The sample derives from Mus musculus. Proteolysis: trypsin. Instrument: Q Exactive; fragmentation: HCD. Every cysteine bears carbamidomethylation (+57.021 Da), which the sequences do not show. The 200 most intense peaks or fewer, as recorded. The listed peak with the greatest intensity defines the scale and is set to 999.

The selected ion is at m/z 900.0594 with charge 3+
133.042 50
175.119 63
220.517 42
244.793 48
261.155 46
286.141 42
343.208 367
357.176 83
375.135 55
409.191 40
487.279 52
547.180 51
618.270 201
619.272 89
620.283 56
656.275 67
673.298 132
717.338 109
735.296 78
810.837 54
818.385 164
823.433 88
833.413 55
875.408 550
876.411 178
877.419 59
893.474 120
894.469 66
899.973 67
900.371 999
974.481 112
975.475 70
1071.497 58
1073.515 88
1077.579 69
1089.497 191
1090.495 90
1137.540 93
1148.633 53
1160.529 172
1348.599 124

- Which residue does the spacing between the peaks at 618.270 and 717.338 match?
  Taking the difference yields 99.068, in agreement with valine (V), residue mass 99.068.

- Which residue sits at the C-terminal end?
  Arginine (R)

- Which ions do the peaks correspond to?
  133.04 imm C(cam)
175.12 y1
286.14 int(ADV)
343.21 y3
357.18 b3
375.14 int(VCD)
618.27 y5
619.27 y5 M+1
656.28 b6-NH3
673.30 b6
717.34 y6
818.39 y7
875.41 y8
876.41 y8 M+1
877.42 y8 M+2
974.48 y9
1071.50 y10-H2O
1089.50 y10
1090.50 y10 M+1
1160.53 y11
1348.60 y13

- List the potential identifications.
  1. QDLCGVSTCDTLGMADVGTVCDPAR (confidence 0.99)

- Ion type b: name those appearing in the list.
  b3 and b6.